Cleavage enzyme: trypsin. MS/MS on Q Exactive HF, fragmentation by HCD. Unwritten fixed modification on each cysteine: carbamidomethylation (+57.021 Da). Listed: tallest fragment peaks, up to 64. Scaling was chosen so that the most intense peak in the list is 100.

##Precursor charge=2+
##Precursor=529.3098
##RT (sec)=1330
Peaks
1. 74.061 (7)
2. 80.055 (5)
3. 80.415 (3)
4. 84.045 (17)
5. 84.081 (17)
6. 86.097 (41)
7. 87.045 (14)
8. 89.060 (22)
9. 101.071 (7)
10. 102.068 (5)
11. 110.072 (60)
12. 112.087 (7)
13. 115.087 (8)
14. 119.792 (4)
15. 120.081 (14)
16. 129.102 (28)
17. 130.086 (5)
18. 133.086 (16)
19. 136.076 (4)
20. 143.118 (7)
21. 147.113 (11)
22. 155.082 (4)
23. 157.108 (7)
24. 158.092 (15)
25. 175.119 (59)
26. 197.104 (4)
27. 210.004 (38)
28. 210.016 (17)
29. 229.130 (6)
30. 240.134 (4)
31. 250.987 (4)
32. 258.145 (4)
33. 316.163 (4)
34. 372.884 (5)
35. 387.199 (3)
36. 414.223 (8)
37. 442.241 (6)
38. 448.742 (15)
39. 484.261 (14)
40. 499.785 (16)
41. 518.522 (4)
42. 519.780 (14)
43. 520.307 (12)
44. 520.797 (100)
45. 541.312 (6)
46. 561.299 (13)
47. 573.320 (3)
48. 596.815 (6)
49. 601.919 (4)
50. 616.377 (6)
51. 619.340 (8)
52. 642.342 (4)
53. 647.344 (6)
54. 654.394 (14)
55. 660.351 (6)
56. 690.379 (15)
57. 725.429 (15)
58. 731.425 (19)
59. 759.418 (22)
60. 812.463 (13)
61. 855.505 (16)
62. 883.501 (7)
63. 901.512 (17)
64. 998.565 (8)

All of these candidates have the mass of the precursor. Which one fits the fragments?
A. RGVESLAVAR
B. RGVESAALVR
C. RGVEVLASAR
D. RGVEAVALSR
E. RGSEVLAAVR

C, RGVEVLASAR.

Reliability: 0.99
Explained peaks:
m/z 84.045: imm E-H2O
m/z 86.097: imm L/I
m/z 112.087: imm R-NH3
m/z 157.108: y1-H2O
m/z 158.092: y1-NH3
m/z 175.119: y1
m/z 197.104: b2-NH3
m/z 229.130: y2-NH3
m/z 316.163: y3-NH3
m/z 387.199: y4-NH3
m/z 442.241: b4
m/z 520.307: prec-H2O++
m/z 520.797: prec-NH3++
m/z 541.312: b5
m/z 616.377: y6
m/z 654.394: b6
m/z 725.429: b7
m/z 812.463: b8
m/z 855.505: a9
m/z 883.501: b9
m/z 901.512: y9
Further peaks fit a co-eluting peptide: RGLMTTVHAATATQK, 3+, precursor 529.29. Ions: y1 147.113, y6 619.340, b6 660.351, y7 690.379, b7 759.418